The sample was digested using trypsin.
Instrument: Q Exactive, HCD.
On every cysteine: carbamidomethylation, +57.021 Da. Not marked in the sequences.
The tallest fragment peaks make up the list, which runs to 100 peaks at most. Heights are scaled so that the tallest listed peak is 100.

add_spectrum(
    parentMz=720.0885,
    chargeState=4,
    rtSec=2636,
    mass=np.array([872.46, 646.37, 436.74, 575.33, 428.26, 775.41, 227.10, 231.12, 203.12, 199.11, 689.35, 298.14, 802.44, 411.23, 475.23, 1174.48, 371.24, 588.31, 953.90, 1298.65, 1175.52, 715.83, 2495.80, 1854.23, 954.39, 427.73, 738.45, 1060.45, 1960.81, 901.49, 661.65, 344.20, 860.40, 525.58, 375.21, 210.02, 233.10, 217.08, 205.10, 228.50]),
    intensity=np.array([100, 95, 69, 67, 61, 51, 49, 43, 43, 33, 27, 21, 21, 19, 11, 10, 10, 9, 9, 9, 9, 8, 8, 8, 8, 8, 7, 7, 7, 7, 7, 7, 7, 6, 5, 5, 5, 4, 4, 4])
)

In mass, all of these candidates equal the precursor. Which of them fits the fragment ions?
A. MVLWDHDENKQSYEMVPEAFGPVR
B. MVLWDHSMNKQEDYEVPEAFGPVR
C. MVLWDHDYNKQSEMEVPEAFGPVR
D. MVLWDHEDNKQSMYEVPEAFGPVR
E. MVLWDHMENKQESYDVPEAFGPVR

Option C. Matched b and y ion counts: 10 for A, 10 for B, 13 for C, 10 for D and 10 for E.

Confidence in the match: near certain, 99%
Fragment matches: 199.11 internal-PE-CO | 203.12 a2 | 205.10 internal-FG | 217.08 internal-SE | 227.10 internal-PE | 231.12 b2 | 298.14 internal-PEA | 344.20 b3 | 371.24 y3 | 411.23 y4-NH3 | 427.73 y8-H2O++ | 428.26 y4 | 436.74 y8++ | 575.33 y5 | 646.37 y6 | 715.83 b11++ | 775.41 y7 | 872.46 y8 | 953.90 b15++ | 1060.45 b8 | 1174.48 b9